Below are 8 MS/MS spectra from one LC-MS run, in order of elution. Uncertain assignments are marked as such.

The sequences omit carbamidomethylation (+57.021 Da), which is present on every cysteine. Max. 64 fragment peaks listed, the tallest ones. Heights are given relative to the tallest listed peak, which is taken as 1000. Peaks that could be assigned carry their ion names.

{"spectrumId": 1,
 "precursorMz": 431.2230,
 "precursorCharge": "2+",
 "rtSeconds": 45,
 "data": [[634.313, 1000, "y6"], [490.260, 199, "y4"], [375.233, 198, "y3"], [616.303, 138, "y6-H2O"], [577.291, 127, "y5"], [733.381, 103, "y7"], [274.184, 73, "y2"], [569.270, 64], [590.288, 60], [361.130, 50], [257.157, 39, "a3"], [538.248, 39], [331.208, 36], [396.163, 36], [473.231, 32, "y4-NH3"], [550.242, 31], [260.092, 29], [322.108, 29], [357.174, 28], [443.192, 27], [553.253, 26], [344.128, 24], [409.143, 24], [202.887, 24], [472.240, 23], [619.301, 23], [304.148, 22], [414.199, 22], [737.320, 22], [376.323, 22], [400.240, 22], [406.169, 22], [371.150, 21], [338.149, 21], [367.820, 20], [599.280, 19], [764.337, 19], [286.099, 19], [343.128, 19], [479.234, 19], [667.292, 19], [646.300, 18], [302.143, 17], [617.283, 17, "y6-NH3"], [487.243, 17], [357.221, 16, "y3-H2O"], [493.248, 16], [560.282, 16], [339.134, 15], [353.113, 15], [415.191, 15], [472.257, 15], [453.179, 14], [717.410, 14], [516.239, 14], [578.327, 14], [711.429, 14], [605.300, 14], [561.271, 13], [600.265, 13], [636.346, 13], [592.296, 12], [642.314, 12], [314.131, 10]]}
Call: QVGSDTVR (firm, 98%)
Modified residues: none
Share of listed intensity explained: 62%

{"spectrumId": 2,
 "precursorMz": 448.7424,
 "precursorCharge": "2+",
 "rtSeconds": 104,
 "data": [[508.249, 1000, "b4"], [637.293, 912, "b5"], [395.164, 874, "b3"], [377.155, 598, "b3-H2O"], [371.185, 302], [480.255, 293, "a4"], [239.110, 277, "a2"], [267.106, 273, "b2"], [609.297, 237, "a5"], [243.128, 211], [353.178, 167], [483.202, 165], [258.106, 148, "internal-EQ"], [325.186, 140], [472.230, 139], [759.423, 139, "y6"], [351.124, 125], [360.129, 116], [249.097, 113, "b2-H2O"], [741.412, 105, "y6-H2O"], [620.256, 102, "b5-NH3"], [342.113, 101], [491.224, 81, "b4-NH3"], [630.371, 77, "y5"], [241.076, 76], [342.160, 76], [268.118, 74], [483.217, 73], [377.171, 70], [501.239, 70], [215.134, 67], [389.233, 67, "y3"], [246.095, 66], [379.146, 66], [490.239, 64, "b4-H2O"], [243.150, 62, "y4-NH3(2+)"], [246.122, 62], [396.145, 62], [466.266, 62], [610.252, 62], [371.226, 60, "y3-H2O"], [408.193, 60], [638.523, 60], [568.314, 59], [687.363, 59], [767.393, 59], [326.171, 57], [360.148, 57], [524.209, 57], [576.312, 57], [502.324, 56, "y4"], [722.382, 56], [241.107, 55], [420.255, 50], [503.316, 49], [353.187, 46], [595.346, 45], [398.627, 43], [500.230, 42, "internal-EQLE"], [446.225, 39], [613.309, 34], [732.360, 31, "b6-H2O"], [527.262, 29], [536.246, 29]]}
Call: HEQLEIK (fair, 75%)

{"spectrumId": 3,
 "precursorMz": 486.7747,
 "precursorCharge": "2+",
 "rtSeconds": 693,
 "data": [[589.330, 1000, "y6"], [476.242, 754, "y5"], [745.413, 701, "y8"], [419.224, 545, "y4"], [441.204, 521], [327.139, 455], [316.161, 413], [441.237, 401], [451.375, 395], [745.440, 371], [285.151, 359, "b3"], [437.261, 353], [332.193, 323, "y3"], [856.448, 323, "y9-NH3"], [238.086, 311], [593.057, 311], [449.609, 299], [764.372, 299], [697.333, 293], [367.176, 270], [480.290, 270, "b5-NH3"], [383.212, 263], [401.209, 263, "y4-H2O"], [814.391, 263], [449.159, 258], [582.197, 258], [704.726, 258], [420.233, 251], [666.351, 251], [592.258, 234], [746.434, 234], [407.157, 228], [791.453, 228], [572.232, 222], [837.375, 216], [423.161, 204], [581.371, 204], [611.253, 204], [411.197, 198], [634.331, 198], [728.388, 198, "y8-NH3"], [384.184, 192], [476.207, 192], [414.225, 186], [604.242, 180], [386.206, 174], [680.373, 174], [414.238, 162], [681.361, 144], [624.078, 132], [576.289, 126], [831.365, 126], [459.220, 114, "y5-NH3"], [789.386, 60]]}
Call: VQGVLGSQGK (good, 95%)
Modified residues: none
Share of listed intensity explained: 31%

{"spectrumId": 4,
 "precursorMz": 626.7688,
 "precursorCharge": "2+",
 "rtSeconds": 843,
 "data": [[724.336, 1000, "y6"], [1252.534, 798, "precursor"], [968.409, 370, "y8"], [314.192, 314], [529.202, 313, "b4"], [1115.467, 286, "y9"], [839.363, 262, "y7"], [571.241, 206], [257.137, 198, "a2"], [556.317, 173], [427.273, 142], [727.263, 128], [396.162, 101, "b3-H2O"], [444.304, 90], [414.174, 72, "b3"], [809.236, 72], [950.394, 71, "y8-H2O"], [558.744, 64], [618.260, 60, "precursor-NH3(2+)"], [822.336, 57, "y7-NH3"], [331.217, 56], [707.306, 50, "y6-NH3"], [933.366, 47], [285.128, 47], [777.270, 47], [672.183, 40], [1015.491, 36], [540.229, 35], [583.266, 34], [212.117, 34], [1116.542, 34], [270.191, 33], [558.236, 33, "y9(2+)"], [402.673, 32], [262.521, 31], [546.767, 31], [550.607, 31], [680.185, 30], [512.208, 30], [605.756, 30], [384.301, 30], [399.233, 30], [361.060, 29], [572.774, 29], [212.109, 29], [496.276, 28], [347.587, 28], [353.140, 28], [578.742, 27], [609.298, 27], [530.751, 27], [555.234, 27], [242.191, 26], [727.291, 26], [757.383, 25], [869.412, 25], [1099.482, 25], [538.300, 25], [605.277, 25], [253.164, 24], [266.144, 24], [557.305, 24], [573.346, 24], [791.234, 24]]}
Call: HFEDASDEFR (speculative, 35%)

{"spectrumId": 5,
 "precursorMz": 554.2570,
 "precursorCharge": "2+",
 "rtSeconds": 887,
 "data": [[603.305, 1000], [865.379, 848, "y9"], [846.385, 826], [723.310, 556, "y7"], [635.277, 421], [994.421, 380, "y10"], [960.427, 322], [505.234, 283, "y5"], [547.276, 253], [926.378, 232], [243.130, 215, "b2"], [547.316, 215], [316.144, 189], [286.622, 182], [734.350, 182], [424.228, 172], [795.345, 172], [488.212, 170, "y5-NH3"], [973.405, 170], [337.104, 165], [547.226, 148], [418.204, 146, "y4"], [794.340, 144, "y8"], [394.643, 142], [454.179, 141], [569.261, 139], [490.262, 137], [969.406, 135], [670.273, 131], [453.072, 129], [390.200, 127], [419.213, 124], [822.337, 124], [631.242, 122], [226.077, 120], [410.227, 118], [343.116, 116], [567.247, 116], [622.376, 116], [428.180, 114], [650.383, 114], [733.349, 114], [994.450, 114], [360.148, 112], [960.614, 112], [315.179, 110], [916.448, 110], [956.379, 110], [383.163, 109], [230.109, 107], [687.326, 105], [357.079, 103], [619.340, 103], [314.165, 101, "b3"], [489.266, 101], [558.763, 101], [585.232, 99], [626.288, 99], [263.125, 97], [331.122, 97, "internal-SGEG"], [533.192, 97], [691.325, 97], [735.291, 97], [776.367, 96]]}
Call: IEAASMSGEGR (good, 90%)
Modified residues: none
Share of listed intensity explained: 24%

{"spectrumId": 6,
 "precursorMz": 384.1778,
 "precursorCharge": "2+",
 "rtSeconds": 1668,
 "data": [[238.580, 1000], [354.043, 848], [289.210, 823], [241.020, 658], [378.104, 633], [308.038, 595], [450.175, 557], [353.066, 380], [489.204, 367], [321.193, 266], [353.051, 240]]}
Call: no peptide assigned

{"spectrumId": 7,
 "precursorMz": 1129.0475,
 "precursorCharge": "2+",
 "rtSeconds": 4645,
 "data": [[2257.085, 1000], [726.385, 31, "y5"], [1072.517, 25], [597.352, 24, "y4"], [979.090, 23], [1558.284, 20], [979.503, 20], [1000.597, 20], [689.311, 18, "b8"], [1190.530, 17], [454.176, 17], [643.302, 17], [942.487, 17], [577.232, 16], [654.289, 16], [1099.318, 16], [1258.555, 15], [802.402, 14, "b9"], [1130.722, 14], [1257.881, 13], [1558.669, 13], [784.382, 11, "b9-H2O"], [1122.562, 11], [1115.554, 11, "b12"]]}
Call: AGGDSTSLLVVDAESEEFFKR (good, 90%)
Modified residues: none
Share of listed intensity explained: 8%

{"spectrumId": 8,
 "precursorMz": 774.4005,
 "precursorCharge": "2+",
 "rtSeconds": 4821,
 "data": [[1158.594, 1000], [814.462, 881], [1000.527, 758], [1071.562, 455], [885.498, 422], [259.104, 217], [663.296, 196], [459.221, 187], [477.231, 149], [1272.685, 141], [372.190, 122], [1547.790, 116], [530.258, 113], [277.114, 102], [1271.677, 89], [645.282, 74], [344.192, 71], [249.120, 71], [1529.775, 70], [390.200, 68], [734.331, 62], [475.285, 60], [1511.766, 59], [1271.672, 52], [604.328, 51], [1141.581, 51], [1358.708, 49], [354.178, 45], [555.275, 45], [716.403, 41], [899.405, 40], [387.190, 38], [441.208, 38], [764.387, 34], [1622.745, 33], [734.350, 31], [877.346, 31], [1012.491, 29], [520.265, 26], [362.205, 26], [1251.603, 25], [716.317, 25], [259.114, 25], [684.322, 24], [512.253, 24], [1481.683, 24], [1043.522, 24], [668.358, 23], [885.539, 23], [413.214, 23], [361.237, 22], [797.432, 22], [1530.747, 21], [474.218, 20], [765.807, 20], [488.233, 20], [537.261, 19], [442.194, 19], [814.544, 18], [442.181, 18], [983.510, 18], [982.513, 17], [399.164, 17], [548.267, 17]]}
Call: no peptide assigned

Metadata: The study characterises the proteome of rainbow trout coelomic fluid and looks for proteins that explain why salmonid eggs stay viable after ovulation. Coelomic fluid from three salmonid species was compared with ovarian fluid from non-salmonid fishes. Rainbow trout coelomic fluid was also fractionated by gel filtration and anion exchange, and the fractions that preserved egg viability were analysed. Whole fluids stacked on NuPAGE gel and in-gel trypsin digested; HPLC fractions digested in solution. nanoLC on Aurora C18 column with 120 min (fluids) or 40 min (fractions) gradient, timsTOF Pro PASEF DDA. The protease here was trypsin. Instrument used: timsTOF Pro.